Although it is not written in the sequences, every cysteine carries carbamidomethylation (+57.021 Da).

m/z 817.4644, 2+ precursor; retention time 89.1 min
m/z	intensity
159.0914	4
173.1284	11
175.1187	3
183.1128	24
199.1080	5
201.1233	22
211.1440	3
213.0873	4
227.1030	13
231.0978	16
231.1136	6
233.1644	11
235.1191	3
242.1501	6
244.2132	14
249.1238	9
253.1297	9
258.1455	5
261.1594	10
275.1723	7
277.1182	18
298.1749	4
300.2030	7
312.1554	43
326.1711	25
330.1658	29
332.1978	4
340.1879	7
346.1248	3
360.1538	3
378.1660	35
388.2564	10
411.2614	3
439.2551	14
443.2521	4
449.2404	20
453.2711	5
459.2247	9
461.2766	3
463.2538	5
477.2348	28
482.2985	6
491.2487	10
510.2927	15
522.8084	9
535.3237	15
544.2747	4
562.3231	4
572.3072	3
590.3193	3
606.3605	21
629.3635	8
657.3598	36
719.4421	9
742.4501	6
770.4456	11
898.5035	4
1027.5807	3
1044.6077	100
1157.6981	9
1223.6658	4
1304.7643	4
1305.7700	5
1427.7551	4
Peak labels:
* 173.1284 = a2
* 183.1128 = b2-H2O
* 199.1080 = internal PE-CO
* 201.1233 = b2
* 211.1440 = internal IP
* 213.0873 = internal TE-H2O
* 227.1030 = internal PE
* 231.0978 = internal TE
* 233.1644 = internal FI-CO
* 242.1501 = internal IQ
* 249.1238 = internal EF-CO
* 258.1455 = y2-NH3
* 261.1594 = internal FI
* 275.1723 = y2
* 277.1182 = internal EF
* 312.1554 = b3-H2O
* 326.1711 = internal PEV
* 330.1658 = b3
* 332.1978 = internal IAF
* 340.1879 = internal IPE
* 360.1538 = internal TEF-H2O
* 378.1660 = internal TEF
* 388.2564 = y3
* 439.2551 = internal IPEV
* 449.2404 = a4
* 459.2247 = b4-H2O
* 477.2348 = b4
* 491.2487 = internal TEFI
* 510.2927 = internal PEVIA
* 522.8084 = y9^2
* 535.3237 = y4
* 562.3231 = a5
* 572.3072 = b5-H2O
* 590.3193 = b5
* 606.3605 = y5
* 657.3598 = internal PEVIAF
* 719.4421 = y6
* 1027.5807 = y9-NH3
* 1044.6077 = y9
* 1157.6981 = y10
* 1304.7643 = y11
* 1305.7700 = y11 iso1
Peptide: VTEFIPEVIAFIQK
Reliability: confident, 99%
Backbone bonds with an ion: 9 of 13 | Source protein: cysteine--tRNA ligase (EHI_169700, C4M8V1) | Order taken from the database: V1-T2, P6-V8, Q13-K14

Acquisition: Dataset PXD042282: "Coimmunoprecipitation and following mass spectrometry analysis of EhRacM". The sample was obtained from Entamoeba histolytica HM-1:IMSS. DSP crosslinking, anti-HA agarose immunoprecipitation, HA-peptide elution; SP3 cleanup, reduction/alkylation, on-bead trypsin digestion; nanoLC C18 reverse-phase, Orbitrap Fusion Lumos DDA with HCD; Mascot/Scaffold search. Sample conditions: strain: HM-1:IMSS; material: trophozoites; genotype: empty vector (pEhEx-HA mock); treatment: DSP crosslinking; medium: BIS medium; extract: anti-HA co-immunoprecipitation eluate. Protease used: trypsin. Mass spectrometer: Orbitrap Fusion Lumos.